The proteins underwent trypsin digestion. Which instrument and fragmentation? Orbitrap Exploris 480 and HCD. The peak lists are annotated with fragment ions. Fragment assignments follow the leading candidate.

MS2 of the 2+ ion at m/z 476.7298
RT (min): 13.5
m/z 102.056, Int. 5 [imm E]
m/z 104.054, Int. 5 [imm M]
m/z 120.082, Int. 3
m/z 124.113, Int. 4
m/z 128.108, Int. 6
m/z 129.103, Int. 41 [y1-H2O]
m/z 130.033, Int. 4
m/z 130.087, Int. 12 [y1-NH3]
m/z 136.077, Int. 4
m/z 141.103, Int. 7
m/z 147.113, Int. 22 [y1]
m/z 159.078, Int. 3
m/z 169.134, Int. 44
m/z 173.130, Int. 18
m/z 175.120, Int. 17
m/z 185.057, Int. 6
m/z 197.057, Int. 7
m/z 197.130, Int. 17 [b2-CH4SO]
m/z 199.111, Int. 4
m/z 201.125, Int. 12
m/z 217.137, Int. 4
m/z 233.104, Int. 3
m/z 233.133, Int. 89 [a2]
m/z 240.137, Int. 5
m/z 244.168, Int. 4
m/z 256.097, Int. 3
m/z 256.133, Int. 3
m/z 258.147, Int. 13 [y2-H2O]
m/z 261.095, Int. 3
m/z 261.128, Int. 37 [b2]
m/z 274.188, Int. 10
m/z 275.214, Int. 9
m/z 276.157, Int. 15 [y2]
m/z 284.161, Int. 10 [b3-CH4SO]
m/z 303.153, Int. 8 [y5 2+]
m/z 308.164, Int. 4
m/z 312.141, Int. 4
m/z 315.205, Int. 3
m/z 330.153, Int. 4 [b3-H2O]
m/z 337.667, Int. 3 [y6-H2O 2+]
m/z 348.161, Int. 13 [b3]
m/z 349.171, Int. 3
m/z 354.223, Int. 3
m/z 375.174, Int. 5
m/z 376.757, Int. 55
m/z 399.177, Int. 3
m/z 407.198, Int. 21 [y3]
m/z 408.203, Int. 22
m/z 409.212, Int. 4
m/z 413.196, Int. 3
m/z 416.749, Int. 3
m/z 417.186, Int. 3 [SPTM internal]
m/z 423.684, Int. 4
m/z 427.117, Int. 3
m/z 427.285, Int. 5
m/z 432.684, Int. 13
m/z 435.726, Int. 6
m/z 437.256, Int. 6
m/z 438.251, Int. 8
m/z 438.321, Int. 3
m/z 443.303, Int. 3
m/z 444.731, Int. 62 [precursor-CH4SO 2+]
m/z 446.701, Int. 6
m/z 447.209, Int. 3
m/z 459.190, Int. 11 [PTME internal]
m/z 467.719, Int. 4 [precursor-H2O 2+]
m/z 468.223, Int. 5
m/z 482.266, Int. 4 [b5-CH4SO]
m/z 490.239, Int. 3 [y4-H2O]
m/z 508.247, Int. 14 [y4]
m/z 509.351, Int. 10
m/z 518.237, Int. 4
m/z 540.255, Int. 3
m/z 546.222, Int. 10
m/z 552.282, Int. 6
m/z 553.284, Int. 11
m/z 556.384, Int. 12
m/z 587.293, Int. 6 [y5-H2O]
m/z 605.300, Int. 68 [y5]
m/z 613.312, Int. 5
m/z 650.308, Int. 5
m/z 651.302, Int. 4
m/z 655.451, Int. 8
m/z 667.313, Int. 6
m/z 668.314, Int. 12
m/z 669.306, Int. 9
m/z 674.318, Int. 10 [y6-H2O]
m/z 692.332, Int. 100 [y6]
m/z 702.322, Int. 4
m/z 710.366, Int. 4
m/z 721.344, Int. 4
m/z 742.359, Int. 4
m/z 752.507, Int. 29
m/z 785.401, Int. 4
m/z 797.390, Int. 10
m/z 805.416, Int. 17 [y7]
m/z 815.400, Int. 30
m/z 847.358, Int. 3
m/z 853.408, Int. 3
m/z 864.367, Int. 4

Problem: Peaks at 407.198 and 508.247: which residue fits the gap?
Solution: Delta = 101.049; match: threonine (T) (residue mass 101.048).

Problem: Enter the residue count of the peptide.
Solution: Length: 8 residues.

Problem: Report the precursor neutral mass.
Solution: The m/z less the proton mass (1.00728), all multiplied by 2, is 951.445 Da.

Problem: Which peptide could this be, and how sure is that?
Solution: M[Oxidation]LSPTMEK
Est. probability: 99%
Probably mixed in: VTPVLKAPK, 2+, precursor 476.82. Ions: b2 at 201.13 | y2 at 244.17 | y3 at 315.21 | y4 at 443.30 | y5 at 556.38 | y6 at 655.45 | y7 at 752.51